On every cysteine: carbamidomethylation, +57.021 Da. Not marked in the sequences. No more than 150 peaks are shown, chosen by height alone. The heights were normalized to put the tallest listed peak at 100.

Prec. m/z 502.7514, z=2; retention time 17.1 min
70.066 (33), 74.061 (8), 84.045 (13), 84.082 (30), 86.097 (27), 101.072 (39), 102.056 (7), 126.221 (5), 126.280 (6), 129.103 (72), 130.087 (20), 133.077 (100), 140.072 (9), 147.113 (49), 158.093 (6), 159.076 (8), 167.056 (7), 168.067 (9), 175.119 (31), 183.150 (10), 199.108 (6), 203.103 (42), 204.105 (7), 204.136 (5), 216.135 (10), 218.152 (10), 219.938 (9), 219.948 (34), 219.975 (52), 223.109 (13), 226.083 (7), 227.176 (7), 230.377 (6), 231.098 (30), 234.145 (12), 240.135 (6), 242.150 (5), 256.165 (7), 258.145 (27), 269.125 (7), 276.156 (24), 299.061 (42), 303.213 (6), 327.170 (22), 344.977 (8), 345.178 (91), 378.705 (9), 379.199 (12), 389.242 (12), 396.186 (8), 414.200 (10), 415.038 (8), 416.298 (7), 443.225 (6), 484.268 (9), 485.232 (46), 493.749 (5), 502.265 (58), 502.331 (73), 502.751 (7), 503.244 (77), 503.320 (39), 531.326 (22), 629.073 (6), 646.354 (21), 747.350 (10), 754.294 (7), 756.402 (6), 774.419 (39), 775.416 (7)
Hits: {"TEQDDIKR": 0.90}
Formula: C40H69N13O17
Theoretical neutral mass: 1003.4934 Da
Error: -5.2 ppm
Matched intensity: 26%
Bond coverage: 6 of 7
Species: Drosophila melanogaster
Stretches of unproven order: T1-E2
Peak labels:
- 175.119: y1
- 303.213: y2
- 416.298: y3
- 531.326: y4
- 646.354: y5
- 774.419: y6
- 231.098: b2
- 158.093: y1-NH3
- 756.402: y6-H2O
- 378.705: y6-H2O++
- 379.199: y6-NH3++
- 443.225: y7-H2O++
- 74.061: a1
- 203.103: a2
- 493.749: prec-H2O++
- 84.045: imm E-H2O
- 84.082: imm K-NH3
- 86.097: imm L/I
- 101.072: imm Q
- 102.056: imm E
- 204.105: a2 iso1
- 775.416: y6 iso1

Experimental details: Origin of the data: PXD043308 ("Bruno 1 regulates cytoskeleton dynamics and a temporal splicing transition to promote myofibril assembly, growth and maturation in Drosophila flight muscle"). This one is from Drosophila melanogaster. Sample details: material: flight muscle. The sample was digested using trypsin. Instrument: Q Exactive HF, HCD.